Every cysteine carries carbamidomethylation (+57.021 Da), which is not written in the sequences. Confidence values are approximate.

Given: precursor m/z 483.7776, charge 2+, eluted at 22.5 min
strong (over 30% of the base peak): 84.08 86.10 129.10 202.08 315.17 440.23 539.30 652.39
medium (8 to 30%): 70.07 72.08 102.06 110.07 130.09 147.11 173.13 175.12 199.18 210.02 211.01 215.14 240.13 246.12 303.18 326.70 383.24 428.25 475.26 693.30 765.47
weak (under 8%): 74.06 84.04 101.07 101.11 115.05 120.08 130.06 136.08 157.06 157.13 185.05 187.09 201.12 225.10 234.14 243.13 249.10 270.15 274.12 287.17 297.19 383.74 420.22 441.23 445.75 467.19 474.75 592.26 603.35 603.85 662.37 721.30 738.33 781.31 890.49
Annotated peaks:
| m/z | ion |
|---|---|
| 175.12 | y1 +R |
| 303.18 | y2 +Q |
| 440.23 | y3 +H |
| 539.30 | y4 +V |
| 270.15 | y4++ |
| 652.39 | y5 +I |
| 326.70 | y5++ |
| 765.47 | y6 +L |
| 383.24 | y6++ |
| 202.08 | b2 +SN |
| 315.17 | b3 +L |
| 428.25 | b4 +I |
| 185.05 | b2-NH3 |
| 287.17 | a3 |
| 475.26 | precursor-NH3++ |
| 72.08 | imm V |
| 84.04 | imm Q-NH3 |
| 86.10 | imm L/I |
| 101.07 | imm Q |
| 110.07 | imm H |
ID: SNLIVHQR
Estimated confidence: fair
Close rivals: SNLLVHQR [speculative]
Mass alone cannot separate the I and L versions.

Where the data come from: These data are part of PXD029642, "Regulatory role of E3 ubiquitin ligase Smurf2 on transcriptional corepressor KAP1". Organism: Homo sapiens. Recorded for this sample: strain: HEK293T; material: cells; genotype: FLAG-KAP1 overexpression. The protein sample was treated with trypsin for digestion. Peptides were fragmented with HCD and the spectra were recorded on Q Exactive.